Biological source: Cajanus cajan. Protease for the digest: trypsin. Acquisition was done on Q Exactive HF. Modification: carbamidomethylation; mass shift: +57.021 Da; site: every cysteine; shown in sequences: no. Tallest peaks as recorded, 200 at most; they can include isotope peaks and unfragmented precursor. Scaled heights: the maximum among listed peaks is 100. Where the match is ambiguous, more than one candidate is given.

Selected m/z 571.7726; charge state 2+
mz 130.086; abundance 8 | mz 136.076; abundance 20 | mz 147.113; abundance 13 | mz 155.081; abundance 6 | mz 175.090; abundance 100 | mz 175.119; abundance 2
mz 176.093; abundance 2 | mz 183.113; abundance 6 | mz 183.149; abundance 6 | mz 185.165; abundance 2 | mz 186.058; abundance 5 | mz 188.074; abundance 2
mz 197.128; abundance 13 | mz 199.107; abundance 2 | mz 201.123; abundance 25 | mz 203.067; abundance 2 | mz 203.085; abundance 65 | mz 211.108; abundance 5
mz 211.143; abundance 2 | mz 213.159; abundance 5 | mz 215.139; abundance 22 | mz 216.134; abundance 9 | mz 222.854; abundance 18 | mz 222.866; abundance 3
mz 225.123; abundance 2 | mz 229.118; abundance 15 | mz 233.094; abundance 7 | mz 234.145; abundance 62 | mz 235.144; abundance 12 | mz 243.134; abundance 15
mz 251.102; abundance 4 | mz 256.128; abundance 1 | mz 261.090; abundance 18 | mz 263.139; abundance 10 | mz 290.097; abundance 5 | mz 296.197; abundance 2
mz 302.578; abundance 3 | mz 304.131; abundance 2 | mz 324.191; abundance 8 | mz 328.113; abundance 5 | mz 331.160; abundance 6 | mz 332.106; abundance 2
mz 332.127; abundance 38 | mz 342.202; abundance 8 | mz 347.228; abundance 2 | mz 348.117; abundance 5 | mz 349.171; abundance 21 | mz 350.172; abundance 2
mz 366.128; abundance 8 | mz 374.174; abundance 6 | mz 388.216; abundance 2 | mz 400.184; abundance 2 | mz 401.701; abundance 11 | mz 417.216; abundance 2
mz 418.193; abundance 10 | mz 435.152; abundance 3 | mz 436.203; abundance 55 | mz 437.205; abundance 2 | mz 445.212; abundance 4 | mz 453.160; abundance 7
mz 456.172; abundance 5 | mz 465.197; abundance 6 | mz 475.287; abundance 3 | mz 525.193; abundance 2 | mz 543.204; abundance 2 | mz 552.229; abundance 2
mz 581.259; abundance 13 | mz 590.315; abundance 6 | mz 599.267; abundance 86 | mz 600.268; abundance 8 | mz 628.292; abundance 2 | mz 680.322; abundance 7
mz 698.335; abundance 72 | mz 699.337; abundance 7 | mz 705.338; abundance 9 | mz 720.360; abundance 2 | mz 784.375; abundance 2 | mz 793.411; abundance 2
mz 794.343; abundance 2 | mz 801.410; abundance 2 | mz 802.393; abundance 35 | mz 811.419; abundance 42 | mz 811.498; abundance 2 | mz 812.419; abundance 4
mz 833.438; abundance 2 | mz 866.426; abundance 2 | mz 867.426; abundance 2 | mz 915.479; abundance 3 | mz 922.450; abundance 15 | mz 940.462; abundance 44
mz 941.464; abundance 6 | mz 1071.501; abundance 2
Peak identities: 130.086: y1-NH3 | 136.076: Y immonium | 147.113: y1 | 175.090: a2 | 176.093: a2 13C | 185.165: IV-CO internal | 203.067: SD internal | 203.085: b2 | 213.159: IV internal | 215.139: EI-CO internal | 216.134: y2-H2O | 225.123: EI-H2O internal | 233.094: ME-CO internal | 234.145: y2 | 235.144: VY-CO internal | 243.134: EI internal | 251.102: YS internal | 261.090: ME internal | 263.139: VY internal | 290.097: SDS internal | 304.131: a3 | 324.191: EIV-H2O internal | 331.160: y3-H2O | 332.127: b3 | 342.202: EIV internal | 348.117: YSD-H2O internal | 349.171: y3 | 350.172: VYS internal | 366.128: YSD internal | 374.174: MEI internal | 417.216: a4 | 418.193: y4-H2O | 436.203: y4 | 437.205: y4 13C | 445.212: b4 | 453.160: YSDS internal | 465.197: VYSD internal | 581.259: y5-H2O | 599.267: y5 | 600.268: y5 13C | 680.322: y6-H2O | 698.335: y6 | 699.337: y6 13C | 793.411: y7-H2O | 811.419: y7 | 812.419: y7 13C | 922.450: y8-H2O | 940.462: y8 | 941.464: y8 13C | 1071.501: y9
Candidate: AMEIVYSDSK, probability 99%
Calculated mass: 1141.5325 Da
Explained intensity: 80%
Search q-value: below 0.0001